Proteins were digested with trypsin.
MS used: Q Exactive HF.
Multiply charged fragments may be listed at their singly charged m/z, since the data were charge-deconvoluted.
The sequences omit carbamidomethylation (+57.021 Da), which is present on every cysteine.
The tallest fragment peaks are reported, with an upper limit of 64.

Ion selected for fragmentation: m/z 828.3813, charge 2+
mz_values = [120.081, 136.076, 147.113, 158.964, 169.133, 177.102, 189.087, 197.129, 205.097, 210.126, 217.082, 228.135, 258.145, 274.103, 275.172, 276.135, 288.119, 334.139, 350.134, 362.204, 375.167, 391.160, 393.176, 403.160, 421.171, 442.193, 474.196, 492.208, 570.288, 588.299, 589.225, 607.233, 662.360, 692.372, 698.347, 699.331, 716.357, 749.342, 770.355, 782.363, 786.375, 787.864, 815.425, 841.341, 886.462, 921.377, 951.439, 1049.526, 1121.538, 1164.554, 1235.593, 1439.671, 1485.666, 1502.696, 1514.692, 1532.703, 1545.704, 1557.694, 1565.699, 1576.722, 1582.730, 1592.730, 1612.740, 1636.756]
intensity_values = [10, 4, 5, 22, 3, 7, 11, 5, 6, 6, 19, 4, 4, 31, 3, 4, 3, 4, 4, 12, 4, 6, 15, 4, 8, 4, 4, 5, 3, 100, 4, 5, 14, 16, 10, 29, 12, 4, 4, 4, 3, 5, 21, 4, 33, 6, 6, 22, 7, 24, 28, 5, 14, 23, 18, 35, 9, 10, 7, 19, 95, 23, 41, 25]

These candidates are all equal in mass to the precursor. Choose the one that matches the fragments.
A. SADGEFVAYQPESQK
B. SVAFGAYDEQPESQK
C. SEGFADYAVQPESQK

C; SEGFADYAVQPESQK. Number of matched b and y ions: 9 for A, 6 for B and 17 for C.

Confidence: confident, 99%
Peak annotations: 147.113 is y1, 275.172 is y2, 362.204 is y3, 588.299 is y5, 716.357 is y6, 815.425 is y7, 886.462 is y8, 1049.526 is y9, 1164.554 is y10, 1235.593 is y11, 1439.671 is y13, 217.082 is b2, 274.103 is b3, 421.171 is b4, 492.208 is b5, 607.233 is b6, 841.341 is b8, 258.145 is y2-NH3, 570.288 is y5-H2O, 698.347 is y6-H2O, 699.331 is y6-NH3, 403.160 is b4-H2O, 474.196 is b5-H2O, 589.225 is b6-H2O, 189.087 is a2, 393.176 is a4, 177.102 is int. GF-CO, 205.097 is int. GF, 228.135 is int. VQ, 276.135 is int. GFA, 334.139 is int. EGF, 350.134 is int. ADY, 391.160 is int. GFAD, 442.193 is int. QPES, 120.081 is F immonium, 136.076 is Y immonium